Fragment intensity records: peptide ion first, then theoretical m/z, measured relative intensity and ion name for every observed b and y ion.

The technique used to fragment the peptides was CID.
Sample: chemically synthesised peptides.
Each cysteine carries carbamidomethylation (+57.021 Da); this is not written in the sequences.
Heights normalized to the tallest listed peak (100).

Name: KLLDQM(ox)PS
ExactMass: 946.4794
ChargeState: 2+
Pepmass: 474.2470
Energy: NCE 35
mz: [203.1026, 242.1863, 350.1380, 355.2704, 373.1993, 421.7257, 593.2236, 598.3559, 706.3076, 745.3913]
int: [64, 5, 14, 27, 8, 6, 24, 15, 8, 100]
ion: ["y2", "b2", "y3", "b3", "b6^2", "b7^2", "y5", "b5", "y6", "b6"]

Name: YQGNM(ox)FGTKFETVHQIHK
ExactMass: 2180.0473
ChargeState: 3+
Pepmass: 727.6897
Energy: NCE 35
mz: [284.1717, 292.1292, 397.2558, 431.7483, 496.2696, 525.3143, 569.8038, 595.7686, 610.2290, 633.8513, 660.2899, 662.3733, 684.3751, 710.8137, 712.8859, 760.3480, 761.4417, 786.4201, 814.3188, 828.8774, 859.9378, 862.4894, 892.9067, 915.3665, 916.9592, 945.4700, 949.4487, 991.5320, 1009.4993, 1017.9781, 1138.6003]
int: [2, 7, 1, 1, 1, 3, 2, 2, 3, 4, 3, 8, 7, 28, 6, 2, 3, 5, 1, 4, 5, 5, 3, 1, 4, 100, 7, 3, 5, 18, 1]
ion: ["y2", "b2", "y3", "y7^2", "y8^2", "y4", "y9^2", "b10^2", "b5", "y10^2", "b11^2", "y5", "y11^2", "b12^2", "y12^2", "b13^2", "y6", "y13^2", "b7", "b14^2", "y14^2", "y7", "b15^2", "b8", "y15^2", "y16^2", "b16^2", "y8", "y17^2", "b17^2", "y9"]

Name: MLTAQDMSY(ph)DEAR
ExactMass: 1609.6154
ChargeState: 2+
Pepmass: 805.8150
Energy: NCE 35
mz: [245.1318, 246.1561, 346.1795, 375.1987, 417.2166, 476.1675, 490.2256, 533.6810, 545.2752, 597.7103, 633.2288, 660.3021, 683.7527, 733.2552, 740.2947, 791.3427, 820.2873, 878.3746, 951.3278, 1066.3547, 1121.4043, 1194.4133, 1236.4313, 1265.4504, 1365.4739, 1366.4980, 1436.5110, 1479.5822]
int: [3, 6, 10, 13, 10, 2, 18, 2, 21, 12, 18, 31, 98, 41, 23, 16, 67, 6, 63, 100, 9, 10, 7, 42, 7, 22, 16, 2]
ion: ["b2", "y2", "b3", "y3", "b4", "y7^2", "y4", "y8^2", "b5", "y9^2", "y10^2", "b6", "y11^2", "y5", "y12^2", "b7", "y6", "b8", "y7", "y8", "b9", "y9", "b10", "y10", "b11", "y11", "b12", "y12"]

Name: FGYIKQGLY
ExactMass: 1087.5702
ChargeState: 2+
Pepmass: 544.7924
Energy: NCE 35
mz: [182.0812, 205.0972, 295.1652, 352.1867, 368.1605, 369.2027, 397.7134, 442.7475, 454.2554, 471.2582, 480.2453, 481.2445, 608.3402, 609.3395, 721.4243, 737.3981, 794.4196, 884.4876, 907.5036, 941.5091]
int: [33, 11, 5, 2, 52, 10, 2, 38, 17, 2, 11, 33, 90, 24, 60, 6, 8, 25, 100, 12]
ion: ["y1", "b2", "y2", "y3", "b3", "b6^2", "b7^2", "y7^2", "b8^2", "y8^2", "y4", "b4", "y5", "b5", "y6", "b6", "b7", "y7", "b8", "y8"]

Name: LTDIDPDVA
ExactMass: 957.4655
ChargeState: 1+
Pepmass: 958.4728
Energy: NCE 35
mz: [401.2031, 443.2500, 516.2300, 558.2770, 629.3141, 655.3297, 744.3410, 770.3567, 869.4251]
int: [21, 1, 6, 12, 2, 5, 2, 6, 100]
ion: ["y4", "b4", "y5", "b5", "y6", "b6", "y7", "b7", "b8"]

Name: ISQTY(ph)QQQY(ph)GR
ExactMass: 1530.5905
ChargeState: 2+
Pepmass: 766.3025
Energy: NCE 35
mz: [232.1404, 329.1819, 430.2296, 475.1701, 551.6913, 602.2152, 603.2286, 666.2445, 673.2593, 709.7605, 731.2872, 801.3179, 859.3458, 929.3765, 1057.4351, 1102.3755, 1203.4231, 1300.4647, 1331.4817, 1357.4861, 1418.5138]
int: [14, 6, 10, 76, 5, 19, 50, 66, 43, 81, 11, 23, 21, 31, 26, 79, 100, 18, 1, 7, 2]
ion: ["y2", "b3", "b4", "y3", "y7^2", "y8^2", "y4", "y9^2", "b5", "y10^2", "y5", "b6", "y6", "b7", "b8", "y7", "y8", "b9", "y9", "b10", "y10"]

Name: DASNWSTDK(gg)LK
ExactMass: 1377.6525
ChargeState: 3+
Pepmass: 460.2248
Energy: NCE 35
mz: [147.1128, 187.0713, 251.6710, 260.1969, 274.1034, 309.1845, 359.7083, 388.1463, 403.2243, 496.2640, 502.3347, 553.2855, 560.2387, 574.2256, 596.8015, 616.7808, 617.3617, 632.3200, 718.4094, 805.4414]
int: [4, 13, 10, 12, 1, 2, 8, 3, 100, 7, 5, 20, 17, 2, 87, 1, 9, 5, 10, 4]
ion: ["y1", "b2", "y3^2", "y2", "b3", "y4^2", "y5^2", "b4", "y6^2", "y7^2", "y3", "y8^2", "b9^2", "b5", "y9^2", "b10^2", "y4", "y10^2", "y5", "y6"]

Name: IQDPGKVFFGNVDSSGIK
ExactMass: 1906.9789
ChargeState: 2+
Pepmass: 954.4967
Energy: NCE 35
mz: [357.1768, 491.2824, 606.3093, 639.3461, 699.3748, 705.3777, 727.8856, 738.4145, 776.4119, 819.4207, 824.9019, 833.9254, 876.4421, 881.4440, 885.4828, 897.9547, 1023.5106, 1032.5513, 1170.5790, 1269.6473, 1302.6841, 1397.7423, 1417.7111, 1551.8165, 1666.8435, 1761.8806]
int: [1, 7, 3, 2, 2, 1, 2, 5, 100, 2, 2, 9, 10, 1, 2, 1, 10, 2, 21, 13, 1, 1, 5, 5, 1, 1]
ion: ["b3", "y5", "y6", "b6", "y13^2", "y7", "y14^2", "b7", "y15^2", "y8", "b16^2", "y16^2", "y9", "b17^2", "b8", "y17^2", "y10", "b9", "y11", "y12", "b12", "y13", "b13", "y15", "y16", "b17"]

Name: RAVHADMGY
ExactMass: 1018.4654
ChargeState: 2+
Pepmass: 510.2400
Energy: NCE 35
mz: [182.0812, 228.1455, 232.6400, 239.1026, 268.1586, 325.6721, 327.2139, 370.1431, 391.1923, 419.7031, 464.2728, 485.1701, 535.3099, 556.2072, 650.3369, 693.2661, 781.3774, 792.3345, 838.3988]
int: [4, 1, 2, 8, 2, 77, 9, 10, 34, 100, 25, 3, 14, 5, 23, 7, 9, 1, 6]
ion: ["y1", "b2", "b4^2", "y2", "b5^2", "b6^2", "b3", "y3", "b7^2", "b8^2", "b4", "y4", "b5", "y5", "b6", "y6", "b7", "y7", "b8"]

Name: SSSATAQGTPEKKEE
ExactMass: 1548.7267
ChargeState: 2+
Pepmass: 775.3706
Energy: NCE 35
mz: [405.1980, 434.1881, 459.2324, 505.2253, 523.2617, 533.2930, 609.3041, 633.2839, 644.8226, 662.3356, 688.3386, 690.3053, 701.8441, 731.8546, 759.3883, 791.3530, 860.4360, 917.4575, 1017.4484, 1045.5160, 1116.5531, 1145.5433, 1217.6008, 1273.6383, 1288.6379]
int: [22, 3, 2, 6, 1, 54, 4, 11, 10, 4, 35, 4, 100, 10, 72, 7, 11, 53, 5, 6, 21, 7, 7, 18, 2]
ion: ["y3", "b5", "y8^2", "b6", "y9^2", "y4", "y11^2", "b7", "y12^2", "y5", "y13^2", "b8", "b14^2", "y14^2", "y6", "b9", "y7", "y8", "b11", "y9", "y10", "b12", "y11", "b13", "y12"]

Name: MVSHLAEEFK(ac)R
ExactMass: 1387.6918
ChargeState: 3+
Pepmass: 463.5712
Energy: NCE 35
mz: [175.1190, 231.1162, 246.6501, 284.6492, 311.1714, 320.1678, 345.2245, 375.6927, 384.6891, 411.2112, 449.2104, 455.2071, 492.2929, 522.7446, 536.2827, 568.2912, 579.7988, 607.7974, 621.3355, 629.3329, 639.3283, 750.3781, 768.3709, 821.4152, 897.4135, 934.4993]
int: [5, 11, 5, 2, 3, 5, 11, 4, 11, 3, 17, 3, 26, 2, 4, 3, 77, 2, 20, 100, 8, 12, 6, 4, 3, 2]
ion: ["y1", "b2", "y3^2", "b5^2", "y4^2", "b6^2", "y2", "y5^2", "b7^2", "y6^2", "b8^2", "b4", "y3", "b9^2", "y8^2", "b5", "y9^2", "b10^2", "y4", "y10^2", "b6", "y5", "b7", "y6", "b8", "y7"]

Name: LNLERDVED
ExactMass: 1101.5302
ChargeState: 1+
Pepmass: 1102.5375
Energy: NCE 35
mz: [341.2183, 470.2609, 626.3621, 633.2839, 741.3890, 762.3264, 840.4574, 875.4105, 969.5000, 989.4534]
int: [1, 1, 12, 21, 37, 3, 10, 6, 100, 2]
ion: ["b3", "b4", "b5", "y5", "b6", "y6", "b7", "y7", "b8", "y8"]

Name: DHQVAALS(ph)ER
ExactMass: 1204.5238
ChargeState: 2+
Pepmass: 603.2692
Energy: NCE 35
mz: [175.1190, 253.0931, 304.1616, 363.6628, 381.1517, 471.1599, 480.2201, 545.7557, 551.2573, 584.2440, 622.2944, 655.2811, 726.3182, 735.3784, 825.3866, 902.3768, 953.4452, 1031.4193]
int: [1, 38, 14, 4, 31, 16, 38, 100, 27, 11, 15, 15, 30, 15, 19, 1, 6, 2]
ion: ["y1", "b2", "y2", "y6^2", "b3", "y3", "b4", "y9^2", "b5", "y4", "b6", "y5", "y6", "b7", "y7", "b8", "y8", "b9"]